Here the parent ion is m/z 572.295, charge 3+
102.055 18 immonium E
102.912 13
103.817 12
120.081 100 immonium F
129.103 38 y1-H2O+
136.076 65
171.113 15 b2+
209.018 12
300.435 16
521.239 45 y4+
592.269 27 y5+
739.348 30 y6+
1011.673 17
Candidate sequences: {"LGFITTTLEFAMQDK": "strong"}
Modifications: none
Formula: C78H123N17O24S
Theoretical neutral mass: 1713.8648 Da
Bond coverage: 4 of 14
Observed mass: 1713.863 Da
Stretches of unproven order: L1-G2, F3-E9, M12-K15

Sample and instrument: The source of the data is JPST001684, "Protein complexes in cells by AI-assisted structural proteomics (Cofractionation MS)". Species of origin: Bacillus subtilis subsp. subtilis str. 168. Experimental condition: strain: 168. Proteolytic enzyme: trypsin. Measured on Q Exactive.